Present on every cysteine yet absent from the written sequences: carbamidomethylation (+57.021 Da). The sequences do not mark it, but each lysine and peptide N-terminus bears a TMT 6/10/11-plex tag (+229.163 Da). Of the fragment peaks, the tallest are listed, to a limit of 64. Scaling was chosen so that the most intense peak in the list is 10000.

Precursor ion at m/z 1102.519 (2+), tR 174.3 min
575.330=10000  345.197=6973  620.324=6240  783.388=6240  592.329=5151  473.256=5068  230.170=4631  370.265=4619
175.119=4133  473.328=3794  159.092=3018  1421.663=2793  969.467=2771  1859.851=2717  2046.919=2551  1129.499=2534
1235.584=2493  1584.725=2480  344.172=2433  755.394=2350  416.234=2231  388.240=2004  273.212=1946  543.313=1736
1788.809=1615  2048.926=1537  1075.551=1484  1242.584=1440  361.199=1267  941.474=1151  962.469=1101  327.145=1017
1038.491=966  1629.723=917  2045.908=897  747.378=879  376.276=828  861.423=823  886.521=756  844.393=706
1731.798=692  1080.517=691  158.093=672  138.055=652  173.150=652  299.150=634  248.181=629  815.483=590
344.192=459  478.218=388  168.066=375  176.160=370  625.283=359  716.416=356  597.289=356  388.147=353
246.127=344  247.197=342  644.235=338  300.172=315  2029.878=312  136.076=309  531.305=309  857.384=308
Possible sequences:
  DAGFYWCLTNGDTLWR - fairly high
PTMs: only the fixed ones | Calculated mass: 2203.0360 Da | Intensity explained: 76% | Bonds covered: 13 of 15
Fragment matches:
* 136.08 = imm Y
* 158.09 = y1-NH3
* 159.09 = imm W
* 175.12 = y1
* 230.17 = intact tag
* 300.17 = internal-LW
* 344.17 = y2-NH3
* 345.20 = b1
* 361.20 = y2
* 388.15 = internal-TNGD
* 388.24 = a2
* 416.23 = b2
* 473.26 = b3
* 575.33 = y4
* 592.33 = a4
* 620.32 = b4
* 747.38 = y6
* 755.39 = a5
* 783.39 = b5
* 844.39 = y7-NH3
* 861.42 = y7
* 941.47 = a6
* 962.47 = y8
* 969.47 = b6
* 1075.55 = y9
* 1129.50 = b7
* 1235.58 = y10
* 1242.58 = b8
* 1421.66 = y11
* 1584.73 = y12
* 1629.72 = b12
* 1731.80 = y13
* 1788.81 = y14
* 1859.85 = y15

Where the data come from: Organism(s): Homo sapiens. Experimental condition: material: lung tissue; clinical group: never-smoker lung adenocarcinoma without EGFR or ALK alteration; extract: tryptic peptides, high-pH reversed-phase fraction, global proteome; fraction: 8. Digestion: trypsin. Instrument: Q Exactive; fragmentation: HCD.